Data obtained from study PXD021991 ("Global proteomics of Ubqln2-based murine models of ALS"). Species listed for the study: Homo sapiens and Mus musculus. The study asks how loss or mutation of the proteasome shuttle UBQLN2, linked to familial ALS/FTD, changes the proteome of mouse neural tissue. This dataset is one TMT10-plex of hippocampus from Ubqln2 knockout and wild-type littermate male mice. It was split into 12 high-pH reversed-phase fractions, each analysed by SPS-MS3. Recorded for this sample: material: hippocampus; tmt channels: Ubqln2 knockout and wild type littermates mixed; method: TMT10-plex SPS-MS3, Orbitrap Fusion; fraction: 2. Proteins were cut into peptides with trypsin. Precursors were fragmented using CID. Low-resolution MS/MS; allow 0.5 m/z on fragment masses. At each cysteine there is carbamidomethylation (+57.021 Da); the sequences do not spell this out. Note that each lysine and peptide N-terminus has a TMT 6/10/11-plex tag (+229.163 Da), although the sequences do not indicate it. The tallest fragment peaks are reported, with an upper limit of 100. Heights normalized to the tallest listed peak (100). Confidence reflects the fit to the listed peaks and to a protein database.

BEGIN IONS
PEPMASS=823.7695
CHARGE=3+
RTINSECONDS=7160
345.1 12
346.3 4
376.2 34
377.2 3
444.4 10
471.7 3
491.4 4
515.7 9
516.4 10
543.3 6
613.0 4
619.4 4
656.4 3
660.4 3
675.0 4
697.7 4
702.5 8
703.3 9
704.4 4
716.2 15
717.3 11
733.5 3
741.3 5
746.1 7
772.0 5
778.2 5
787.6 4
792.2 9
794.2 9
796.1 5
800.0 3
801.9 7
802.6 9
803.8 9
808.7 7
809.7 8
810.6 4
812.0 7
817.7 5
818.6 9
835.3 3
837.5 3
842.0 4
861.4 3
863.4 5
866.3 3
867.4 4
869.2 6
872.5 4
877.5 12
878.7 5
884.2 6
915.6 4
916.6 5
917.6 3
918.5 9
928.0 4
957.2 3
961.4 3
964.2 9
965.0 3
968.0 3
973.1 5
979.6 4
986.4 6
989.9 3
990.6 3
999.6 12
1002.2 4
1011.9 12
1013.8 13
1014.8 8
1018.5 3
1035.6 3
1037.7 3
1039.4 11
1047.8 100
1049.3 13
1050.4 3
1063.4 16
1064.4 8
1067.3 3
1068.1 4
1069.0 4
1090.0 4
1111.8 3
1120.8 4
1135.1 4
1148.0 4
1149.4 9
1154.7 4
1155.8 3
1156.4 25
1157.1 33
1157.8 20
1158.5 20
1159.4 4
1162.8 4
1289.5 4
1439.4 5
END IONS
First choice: DVVCYLSLMETGRPQDK
Est. probability: 99%
Molecular formula: C101[13C]8H179N25[15N]2O33S2 | Calculated mass: 2468.2809 Da | Mass error: +2.3 ppm | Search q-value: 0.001 | Protein match: Diacylglycerol kinase gamma (Dgkg, Q91WG7) | Stretches of unproven order: L8-E10, T11-G12
Peak labels:
m/z 345.1: b1
m/z 376.2: y1
m/z 377.2: y1 isotope
m/z 515.7: y7 2+
m/z 543.3: b3
m/z 619.4: y3
m/z 702.5: y10 2+
m/z 703.3: b4
m/z 704.4: b4 isotope
m/z 716.2: y4
m/z 802.6: y12 2+
m/z 866.3: b5
m/z 872.5: y5
m/z 877.5: b13 2+
m/z 964.2: y14 2+
m/z 979.6: b6
m/z 989.9: b15 2+
m/z 1013.8: y15 2+
m/z 1047.8: b16 2+
m/z 1063.4: y16 2+